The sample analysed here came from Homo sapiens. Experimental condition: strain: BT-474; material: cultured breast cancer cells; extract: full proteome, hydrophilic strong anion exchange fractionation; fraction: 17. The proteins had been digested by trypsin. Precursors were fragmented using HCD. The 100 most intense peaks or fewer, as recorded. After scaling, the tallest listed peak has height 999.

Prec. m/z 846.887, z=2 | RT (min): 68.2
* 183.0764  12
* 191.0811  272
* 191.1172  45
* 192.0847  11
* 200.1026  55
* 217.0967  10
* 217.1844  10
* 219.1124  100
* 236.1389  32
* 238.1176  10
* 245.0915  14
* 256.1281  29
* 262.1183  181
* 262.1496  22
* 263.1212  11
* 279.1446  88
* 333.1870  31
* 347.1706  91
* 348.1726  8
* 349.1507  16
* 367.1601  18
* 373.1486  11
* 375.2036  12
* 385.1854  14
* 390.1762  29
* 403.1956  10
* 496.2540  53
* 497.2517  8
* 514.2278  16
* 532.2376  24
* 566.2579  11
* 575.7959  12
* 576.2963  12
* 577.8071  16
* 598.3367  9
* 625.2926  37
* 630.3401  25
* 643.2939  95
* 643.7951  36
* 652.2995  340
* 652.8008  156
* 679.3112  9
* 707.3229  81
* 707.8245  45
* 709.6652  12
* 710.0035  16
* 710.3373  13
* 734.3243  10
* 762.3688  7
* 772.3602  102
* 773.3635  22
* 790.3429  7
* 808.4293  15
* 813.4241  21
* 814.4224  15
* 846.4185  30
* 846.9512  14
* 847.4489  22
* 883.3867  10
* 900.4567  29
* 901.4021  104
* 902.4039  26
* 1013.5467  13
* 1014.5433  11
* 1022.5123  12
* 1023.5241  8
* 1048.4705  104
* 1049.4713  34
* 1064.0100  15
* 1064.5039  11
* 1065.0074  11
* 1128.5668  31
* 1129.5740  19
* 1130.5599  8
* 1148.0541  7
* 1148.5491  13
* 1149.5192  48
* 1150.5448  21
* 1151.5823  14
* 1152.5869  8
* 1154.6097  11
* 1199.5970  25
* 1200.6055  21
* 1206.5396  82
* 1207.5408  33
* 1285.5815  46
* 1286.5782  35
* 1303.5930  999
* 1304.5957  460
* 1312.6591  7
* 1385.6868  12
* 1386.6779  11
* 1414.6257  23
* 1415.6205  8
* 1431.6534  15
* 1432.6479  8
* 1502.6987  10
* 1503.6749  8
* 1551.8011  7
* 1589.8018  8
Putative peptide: [Carbamyl]-FAQPGTFEFEYASR (99%)
Elemental formula: C78H105N19O24; Share of listed intensity explained: 77%; Protein's organism: Homo sapiens; Measured neutral mass: 1691.759 Da
Peak annotations: y2+ at 262.1496; y3+ at 333.1870; y4+ at 496.2540; y5+ at 625.2926; y6+ at 772.3602; y7+ at 901.4021; y8+ at 1048.4705; y9+ at 1149.5192; y10+ at 1206.5396; y11+ at 1303.5930; y11++ at 652.2995; y12+ at 1431.6534; y13+ at 1502.6987; b1+ at 191.0811; b2+ at 262.1183; b3+ at 390.1762; y7-H2O+ at 883.3867; y9-H2O++ at 566.2579; y11-H2O+ at 1285.5815; y11-H2O++ at 643.2939; y12-NH3+ at 1414.6257; y12-H2O++ at 707.3229; b3-NH3+ at 373.1486; AQ internal at 200.1026; PGT-H2O internal at 238.1176; PGT internal at 256.1281; PGTF internal at 403.1956; PGTFE internal at 532.2376; PGTFEF internal at 679.3112; b1+ isotope at 192.0847; b2+ isotope at 263.1212; y11-H2O++ isotope at 643.7951; y11++ isotope at 652.8008; y12-H2O++ isotope at 707.8245; y6+ isotope at 773.3635; y7+ isotope at 902.4039; y8+ isotope at 1049.4713; y10+ isotope at 1207.5408; y11-H2O+ isotope at 1286.5782; y11+ isotope at 1304.5957; y12-NH3+ isotope at 1415.6205; y12+ isotope at 1432.6479